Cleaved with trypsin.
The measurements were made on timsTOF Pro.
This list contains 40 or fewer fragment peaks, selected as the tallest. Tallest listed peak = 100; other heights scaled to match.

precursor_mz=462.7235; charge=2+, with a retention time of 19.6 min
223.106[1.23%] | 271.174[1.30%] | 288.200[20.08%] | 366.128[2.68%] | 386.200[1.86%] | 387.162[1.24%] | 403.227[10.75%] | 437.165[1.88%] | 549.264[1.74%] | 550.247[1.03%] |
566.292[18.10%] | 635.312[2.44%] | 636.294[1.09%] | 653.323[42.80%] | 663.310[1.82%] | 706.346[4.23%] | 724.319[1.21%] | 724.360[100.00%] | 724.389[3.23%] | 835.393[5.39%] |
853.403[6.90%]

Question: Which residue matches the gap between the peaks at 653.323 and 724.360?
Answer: A residue mass of 71.037, that of alanine (A), matches the observed gap of 71.037.

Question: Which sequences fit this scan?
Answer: AEASYDLR (very high, 99%)

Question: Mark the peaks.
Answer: 271.174 is y2-NH3; 288.200 is y2; 366.128 is internal SYD; 386.200 is y3-NH3; 403.227 is y3; 437.165 is internal ASYD; 549.264 is y4-NH3; 566.292 is y4; 635.312 is y5-H2O; 636.294 is y5-NH3; 653.323 is y5; 706.346 is y6-H2O; 724.360 is y6; 835.393 is y7-H2O; 853.403 is y7

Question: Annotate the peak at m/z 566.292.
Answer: mz=566.292; ion=y4; description=the last 4 residues (YDLR), charge 1+